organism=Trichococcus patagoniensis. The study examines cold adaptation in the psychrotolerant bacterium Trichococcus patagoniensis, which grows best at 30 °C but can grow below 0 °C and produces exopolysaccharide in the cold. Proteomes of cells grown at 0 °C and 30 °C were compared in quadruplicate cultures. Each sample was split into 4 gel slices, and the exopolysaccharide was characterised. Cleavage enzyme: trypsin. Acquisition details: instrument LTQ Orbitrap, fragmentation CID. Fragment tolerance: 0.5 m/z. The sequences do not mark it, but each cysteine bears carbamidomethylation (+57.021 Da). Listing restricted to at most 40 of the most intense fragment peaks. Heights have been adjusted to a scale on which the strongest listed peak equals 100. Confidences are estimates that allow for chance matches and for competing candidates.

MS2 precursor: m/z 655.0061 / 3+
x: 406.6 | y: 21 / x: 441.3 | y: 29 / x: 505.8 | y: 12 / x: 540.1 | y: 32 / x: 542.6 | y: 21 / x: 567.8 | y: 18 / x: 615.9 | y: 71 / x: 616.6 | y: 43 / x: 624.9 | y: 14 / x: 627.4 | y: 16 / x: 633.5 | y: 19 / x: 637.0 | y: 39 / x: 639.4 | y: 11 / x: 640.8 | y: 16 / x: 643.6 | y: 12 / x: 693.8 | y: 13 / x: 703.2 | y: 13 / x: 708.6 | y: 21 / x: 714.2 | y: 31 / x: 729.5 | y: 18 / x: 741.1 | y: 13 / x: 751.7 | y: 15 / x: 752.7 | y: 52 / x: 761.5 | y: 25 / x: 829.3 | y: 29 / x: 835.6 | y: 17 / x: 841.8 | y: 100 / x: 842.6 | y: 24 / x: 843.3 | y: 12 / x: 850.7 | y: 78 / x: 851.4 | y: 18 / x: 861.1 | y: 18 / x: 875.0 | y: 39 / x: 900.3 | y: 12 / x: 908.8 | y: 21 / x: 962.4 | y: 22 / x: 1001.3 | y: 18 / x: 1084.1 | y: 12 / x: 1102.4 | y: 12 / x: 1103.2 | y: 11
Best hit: YVDGAPLITATFSSVFM[Oxidation]K - 0.99
PTMs: oxidation on M17
Elemental formula: C91H139N19O27S
Calculated monoisotopic mass: 1961.9809 Da
Mass error: +7.9 ppm
Matched intensity: 44%
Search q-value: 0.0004
Species: Trichococcus patagoniensis
Precursor neutral mass: 1961.996 Da
Peaks accounted for:
- 441.3: y3
- 540.1: y4
- 542.6: b11-H2O^2
- 567.8: y10^2
- 627.4: y5
- 714.2: y6
- 729.5: y13^2
- 752.7: b15-H2O^2
- 829.3: b8
- 835.6: b16^2
- 843.3: y7-H2O
- 850.7: y16^2
- 861.1: y7
- 908.8: b17^2
- 962.4: y8
- 1001.3: b10
- 1102.4: b11